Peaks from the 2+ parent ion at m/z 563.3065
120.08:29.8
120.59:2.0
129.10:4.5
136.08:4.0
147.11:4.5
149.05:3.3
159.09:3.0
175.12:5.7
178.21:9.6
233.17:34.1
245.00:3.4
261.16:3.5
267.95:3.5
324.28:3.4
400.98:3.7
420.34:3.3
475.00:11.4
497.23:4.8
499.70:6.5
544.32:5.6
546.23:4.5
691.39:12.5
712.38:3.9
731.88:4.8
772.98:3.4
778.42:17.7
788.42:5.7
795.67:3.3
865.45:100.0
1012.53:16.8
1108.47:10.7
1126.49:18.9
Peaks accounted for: 120.08 = Imm-F, 175.12 = y_1, 233.17 = a_2, 261.16 = b_2, 544.32 = y_4, 691.39 = y_5, 778.42 = y_6, 865.45 = y_7, 1012.53 = y_8
Possible identities: {"LFSSFQQLR": "99%"}
PTMs: none; Chemical formula: C52H80N14O14; Monoisotopic mass: 1124.5978 Da; Precursor error: +0.5 ppm; Backbone bonds with an ion: 6 of 8; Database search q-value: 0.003; Precursor neutral mass: 1124.598 Da; Stretches of unproven order: Q6-L8

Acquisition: The study's record names Spodoptera frugiperda and Trichoplusia ni. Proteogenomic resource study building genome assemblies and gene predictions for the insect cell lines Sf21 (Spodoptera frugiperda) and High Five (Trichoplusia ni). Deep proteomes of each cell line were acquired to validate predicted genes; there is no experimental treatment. Sample conditions: strain: High Five; material: cells; extract: tryptic peptides, high pH reversed-phase prefractionated; method: MaxQuant Andromeda peak list, HCD FTMS. Protease for the digest: trypsin. Fragment peaks have been charge-reduced to 1+ wherever their charge could be determined.